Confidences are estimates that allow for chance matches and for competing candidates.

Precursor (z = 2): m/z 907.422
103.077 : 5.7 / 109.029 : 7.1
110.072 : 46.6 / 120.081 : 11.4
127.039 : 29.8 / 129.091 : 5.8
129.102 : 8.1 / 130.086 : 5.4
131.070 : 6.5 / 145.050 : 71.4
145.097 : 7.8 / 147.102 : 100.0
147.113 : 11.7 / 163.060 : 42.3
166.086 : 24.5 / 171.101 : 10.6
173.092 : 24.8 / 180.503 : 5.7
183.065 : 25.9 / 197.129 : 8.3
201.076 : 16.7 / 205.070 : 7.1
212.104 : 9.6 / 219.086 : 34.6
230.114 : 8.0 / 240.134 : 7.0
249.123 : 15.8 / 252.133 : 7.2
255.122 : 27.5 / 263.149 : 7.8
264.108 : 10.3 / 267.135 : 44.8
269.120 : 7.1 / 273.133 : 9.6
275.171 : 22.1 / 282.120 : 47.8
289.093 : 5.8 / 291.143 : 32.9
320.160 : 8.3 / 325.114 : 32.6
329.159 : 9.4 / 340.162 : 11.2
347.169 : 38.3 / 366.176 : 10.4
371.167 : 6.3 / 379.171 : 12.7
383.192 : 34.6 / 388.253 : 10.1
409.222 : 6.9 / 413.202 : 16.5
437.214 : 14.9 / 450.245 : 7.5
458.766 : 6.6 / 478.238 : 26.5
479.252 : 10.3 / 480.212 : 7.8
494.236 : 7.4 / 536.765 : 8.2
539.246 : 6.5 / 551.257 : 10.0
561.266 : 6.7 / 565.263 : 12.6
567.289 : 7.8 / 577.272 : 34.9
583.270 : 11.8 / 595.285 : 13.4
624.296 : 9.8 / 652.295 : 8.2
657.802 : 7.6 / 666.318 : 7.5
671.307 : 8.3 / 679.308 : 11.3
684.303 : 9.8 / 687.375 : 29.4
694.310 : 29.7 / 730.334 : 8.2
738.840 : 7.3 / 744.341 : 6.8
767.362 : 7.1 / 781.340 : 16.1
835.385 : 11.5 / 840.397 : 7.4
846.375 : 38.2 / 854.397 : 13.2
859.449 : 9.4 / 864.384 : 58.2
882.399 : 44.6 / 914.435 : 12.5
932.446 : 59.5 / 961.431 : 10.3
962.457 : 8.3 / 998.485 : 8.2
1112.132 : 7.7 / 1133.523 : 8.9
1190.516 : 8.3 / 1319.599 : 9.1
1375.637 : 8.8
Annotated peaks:
imm H 110.07
imm F 120.08
y1 166.09
internal-PGG 212.10
internal-AGT 230.11
y2-H2O 249.12
internal-PPG 252.13
b3-H2O 264.11
y2 267.14
b3 282.12
y3-H2O 320.16
internal-PGGGA 340.16
internal-PPGGG 366.18
b4 379.17
internal-STPP 383.19
internal-PVTD 413.20
internal-PPGGGA 437.21
a5 450.25
b5 478.24
y7 624.30
a7 666.32
b16-H2O 2+ 679.31
b7 694.31
b17 2+ 738.84
b8 781.34
y10 835.39
a9 854.40
b9-H2O 864.38
b9 882.40
y11-H2O 914.44
y11 932.45
b10-H2O 961.43
b12 1133.52
b16 1375.64
Proposed sequence: SGHPVTDSTPPGGGAGTATF
Confidence in the match: high
Elemental formula: C77H116N22O29; Intensity explained: 41%; Cleavages seen: 13 of 19; Protein: VWFA domain-containing protein (CHLRE_08g364300v5, A0A2K3DGS4); Residues: 241-260; Protein's organism: Chlamydomonas reinhardtii

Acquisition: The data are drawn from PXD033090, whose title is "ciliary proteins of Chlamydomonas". This one is from Chlamydomonas reinhardtii. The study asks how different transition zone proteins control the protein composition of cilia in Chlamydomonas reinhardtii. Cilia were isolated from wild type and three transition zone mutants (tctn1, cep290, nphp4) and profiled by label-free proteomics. Recorded for this sample: strain: 21gr (CC-1690, mt+); genotype: wild type; material: cilia. The proteins underwent trypsin digestion. Mass spectrometer: Q Exactive HF. Fragmentation method: HCD.